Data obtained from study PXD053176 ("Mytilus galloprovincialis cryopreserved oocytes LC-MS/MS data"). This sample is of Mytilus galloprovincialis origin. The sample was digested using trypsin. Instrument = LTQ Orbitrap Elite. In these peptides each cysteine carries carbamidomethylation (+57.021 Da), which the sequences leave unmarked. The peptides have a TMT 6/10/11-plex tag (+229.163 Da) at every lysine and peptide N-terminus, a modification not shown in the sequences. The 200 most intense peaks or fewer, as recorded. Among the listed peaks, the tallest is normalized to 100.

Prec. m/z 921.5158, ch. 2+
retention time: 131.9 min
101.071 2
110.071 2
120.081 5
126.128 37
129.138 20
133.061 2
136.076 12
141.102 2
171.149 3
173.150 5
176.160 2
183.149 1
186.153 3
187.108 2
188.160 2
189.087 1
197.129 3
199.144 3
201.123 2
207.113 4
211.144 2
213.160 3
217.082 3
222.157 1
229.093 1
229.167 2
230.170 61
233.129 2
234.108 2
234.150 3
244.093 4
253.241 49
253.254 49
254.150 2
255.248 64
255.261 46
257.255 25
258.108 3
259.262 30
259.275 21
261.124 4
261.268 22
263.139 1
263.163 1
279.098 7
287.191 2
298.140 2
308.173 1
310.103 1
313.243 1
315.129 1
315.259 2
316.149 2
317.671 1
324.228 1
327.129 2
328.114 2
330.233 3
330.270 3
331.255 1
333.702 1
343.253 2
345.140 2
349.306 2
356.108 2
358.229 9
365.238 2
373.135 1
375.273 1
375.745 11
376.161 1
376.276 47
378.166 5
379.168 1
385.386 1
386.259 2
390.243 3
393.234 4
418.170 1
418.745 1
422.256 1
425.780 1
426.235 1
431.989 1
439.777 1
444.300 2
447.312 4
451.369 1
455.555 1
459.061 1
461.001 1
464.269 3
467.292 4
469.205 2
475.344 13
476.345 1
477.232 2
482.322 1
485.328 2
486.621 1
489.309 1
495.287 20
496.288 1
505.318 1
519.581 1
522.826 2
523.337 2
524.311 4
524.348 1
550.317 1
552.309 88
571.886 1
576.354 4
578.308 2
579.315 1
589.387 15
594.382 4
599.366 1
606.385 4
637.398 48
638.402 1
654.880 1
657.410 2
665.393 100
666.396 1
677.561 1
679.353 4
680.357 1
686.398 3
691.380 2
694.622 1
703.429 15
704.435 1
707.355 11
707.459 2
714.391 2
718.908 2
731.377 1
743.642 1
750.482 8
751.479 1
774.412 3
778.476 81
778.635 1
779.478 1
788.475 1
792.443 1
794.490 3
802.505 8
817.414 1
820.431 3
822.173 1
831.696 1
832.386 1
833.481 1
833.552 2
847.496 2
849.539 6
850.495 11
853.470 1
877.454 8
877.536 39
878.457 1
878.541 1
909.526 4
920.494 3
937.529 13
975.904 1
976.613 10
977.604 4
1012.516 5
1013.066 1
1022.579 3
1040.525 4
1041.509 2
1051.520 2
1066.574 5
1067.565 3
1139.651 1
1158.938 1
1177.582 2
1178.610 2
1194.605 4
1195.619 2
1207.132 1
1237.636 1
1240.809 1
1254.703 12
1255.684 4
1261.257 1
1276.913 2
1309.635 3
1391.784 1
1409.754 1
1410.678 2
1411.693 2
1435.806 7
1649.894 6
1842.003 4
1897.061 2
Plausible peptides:
1. YANEIGYPVMVK, fairly confident, 85%
Elemental formula: C80[13C]8H138N16[15N]2O22S
Calculated monoisotopic mass: 1841.0163 Da
Matched intensity: 18%
Bonds covered: 10 of 11
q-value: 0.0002
Order not fixed by the main ion series: P8-V9
Labelled peaks:
ion	m/z
reporter	126.128
reporter	129.138
Y immonium	136.076
cleaved tag	230.170
a(1)	365.238
y(1)	376.276
b(1)	393.234
b(2)	464.269
y(2)	475.344
y(2) isotope	476.345
a(3)	550.317
b(3)	578.308
b(3) isotope	579.315
y(3)	606.385
b(4)	707.355
a(5)	792.443
y(5)	802.505
b(5)	820.431
b(6)	877.454
b(6) isotope	878.457
y(7)	1022.579
b(7)	1040.525